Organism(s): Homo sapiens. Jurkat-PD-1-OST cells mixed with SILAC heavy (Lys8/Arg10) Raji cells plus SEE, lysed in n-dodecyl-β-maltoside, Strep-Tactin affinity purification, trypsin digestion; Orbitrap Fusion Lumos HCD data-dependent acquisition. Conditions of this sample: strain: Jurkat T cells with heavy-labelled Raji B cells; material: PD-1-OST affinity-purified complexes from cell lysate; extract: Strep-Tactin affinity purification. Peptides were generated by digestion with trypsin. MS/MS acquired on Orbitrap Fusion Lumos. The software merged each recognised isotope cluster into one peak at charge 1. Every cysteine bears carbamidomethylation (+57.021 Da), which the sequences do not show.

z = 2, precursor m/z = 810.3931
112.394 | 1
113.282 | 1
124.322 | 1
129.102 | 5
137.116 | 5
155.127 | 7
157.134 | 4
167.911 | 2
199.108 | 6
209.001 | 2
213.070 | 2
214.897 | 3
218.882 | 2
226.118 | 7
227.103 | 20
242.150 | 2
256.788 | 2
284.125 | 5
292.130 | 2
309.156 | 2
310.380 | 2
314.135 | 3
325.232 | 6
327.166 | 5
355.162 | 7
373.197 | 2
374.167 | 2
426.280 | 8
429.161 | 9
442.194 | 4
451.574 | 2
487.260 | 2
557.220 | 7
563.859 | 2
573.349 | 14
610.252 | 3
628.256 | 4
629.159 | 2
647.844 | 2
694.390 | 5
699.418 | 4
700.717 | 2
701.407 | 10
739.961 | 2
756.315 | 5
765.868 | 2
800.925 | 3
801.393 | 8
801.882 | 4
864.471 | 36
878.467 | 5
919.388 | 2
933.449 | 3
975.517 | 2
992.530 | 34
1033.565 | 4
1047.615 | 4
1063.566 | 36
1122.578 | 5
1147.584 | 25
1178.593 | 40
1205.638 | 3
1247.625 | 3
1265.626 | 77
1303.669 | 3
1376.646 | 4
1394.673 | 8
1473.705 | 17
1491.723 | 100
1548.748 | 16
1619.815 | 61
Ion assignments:
- y1, 155.127
- y3, 325.232
- y4, 426.280
- y5, 573.349
- y6, 701.407
- y7, 864.471
- y8, 992.530
- y9, 1063.566
- y10, 1178.593
- y11, 1265.626
- y12, 1394.673
- y13, 1491.723
- y14, 1548.748
- b3, 226.118
- b4, 355.162
- b5, 442.194
- b6, 557.220
- b7, 628.256
- b8, 756.315
- b9, 919.388
- y1-H2O, 137.116
- y11-H2O, 1247.625
- y12-H2O, 1376.646
- y13-H2O, 1473.705
- y14-H2O++, 765.868
- b7-H2O, 610.252
- a4, 327.166
- parent-H2O++, 801.393
- parent-NH3++, 801.882
- int(PE-CO), 199.108
- int(PE), 227.103
- int(GPE), 284.125
- int(QY), 292.130
- int(PES), 314.135
- int(PESD), 429.161
Plausible peptides:
1. AGPESDAQYQFTGIK[Label:13C(6)15N(2)] (99%)
Monoisotopic mass: 1618.7718 Da; Bonds covered: 13 of 14; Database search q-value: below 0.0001; Protein match: ATP synthase F(0) complex subunit k, mitochondrial (ATP5MK, Q96IX5); Residues the ladder does not order: G13-I14